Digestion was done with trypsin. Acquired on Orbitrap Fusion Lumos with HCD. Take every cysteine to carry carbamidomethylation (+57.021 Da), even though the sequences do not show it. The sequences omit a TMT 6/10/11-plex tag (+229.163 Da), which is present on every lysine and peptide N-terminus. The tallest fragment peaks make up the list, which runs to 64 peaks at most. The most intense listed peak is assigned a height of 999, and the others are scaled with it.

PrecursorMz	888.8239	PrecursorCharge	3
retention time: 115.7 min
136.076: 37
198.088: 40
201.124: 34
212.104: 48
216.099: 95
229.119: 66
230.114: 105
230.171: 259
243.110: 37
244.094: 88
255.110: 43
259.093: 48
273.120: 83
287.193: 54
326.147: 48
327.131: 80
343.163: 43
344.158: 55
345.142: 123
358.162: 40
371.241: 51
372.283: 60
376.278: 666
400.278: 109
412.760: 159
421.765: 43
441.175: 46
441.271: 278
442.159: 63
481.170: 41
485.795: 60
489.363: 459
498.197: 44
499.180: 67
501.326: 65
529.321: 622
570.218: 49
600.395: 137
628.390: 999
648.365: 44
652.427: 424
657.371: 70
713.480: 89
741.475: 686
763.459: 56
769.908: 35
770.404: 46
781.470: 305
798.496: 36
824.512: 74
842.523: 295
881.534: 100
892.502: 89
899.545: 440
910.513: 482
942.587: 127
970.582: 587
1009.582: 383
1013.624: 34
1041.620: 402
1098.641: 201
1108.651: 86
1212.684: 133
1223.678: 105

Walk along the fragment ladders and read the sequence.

The precursor at m/z 888.8239, charge 3+, has a neutral mass of 2663.450 Da.

y series, read from the C-terminus, beginning at water plus a proton (19.018):
y1 376.278: +357.260 = K(+229.16)
y2 489.363: +113.085 = L/I
y3 652.427: +163.064 = Y
y4 781.470: +129.043 = E
y5 910.513: +129.043 = E
y6 1009.582: +99.069 = V
y7 1108.651: +99.069 = V
y8 1223.678: +115.027 = D
Whole peptide (MH+) minus the last y ion: 1440.78 = a gap of unknown composition

Series: b; read from: N-terminus; start: a proton (1.007):
b1 287.193: +286.186 = G with the terminal +229.16
b2 400.278: +113.085 = L/I
b3 529.321: +129.043 = E
b4 628.390: +99.069 = V
b5 741.475: +113.085 = L/I
b6 842.523: +101.048 = T
b7 899.545: +57.022 = G
b8 970.582: +71.037 = A
b9 1041.620: +71.038 = A
b10 1098.641: +57.021 = G
b11 1212.684: +114.043 = N

Across the two ladders, b 1212.684 to the complement of y 1223.678: 229.10 = possibly Q + T (order not shown)

From these steps alone: GLEVLTGAAGN[229.10]DVVEEYLK. L = Leu or Ile.

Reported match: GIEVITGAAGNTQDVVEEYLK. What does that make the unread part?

Gap 229.10 -> TQ (229.106)
Peptide mass: 2663.442 Da (calculated).

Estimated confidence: very high
Ions assigned: y1 at 376.278, y2 at 489.363, y3 at 652.427, y4 at 781.470, y5 at 910.513, y6 at 1009.582, y7 at 1108.651, y8 at 1223.678, b1 at 287.193, b2 at 400.278, b3 at 529.321, b4 at 628.390, b5 at 741.475, b6 at 842.523, b7 at 899.545, b8 at 970.582, b9 at 1041.620, b10 at 1098.641, b11 at 1212.684, y4-H2O at 763.459, y5-H2O at 892.502, b6-H2O at 824.512, b7-H2O at 881.534, a2 at 372.283, a3 at 501.326, a4 at 600.395, a5 at 713.480, a8 at 942.587, a9 at 1013.624, int. NT-H2O at 198.088, int. EV-CO at 201.124, int. TQ-H2O at 212.104, int. NT at 216.099, int. EV at 229.119, int. TQ at 230.114, int. AGN at 243.110, int. QD at 244.094, int. GNT-H2O at 255.110, int. EE at 259.093, int. GNT at 273.120, int. NTQ-H2O at 326.147, int. TQD-H2O at 327.131, int. QDV at 343.163, int. NTQ at 344.158, int. TQD at 345.142, int. VEE at 358.162, Y immonium at 136.076, cleaved tag at 230.171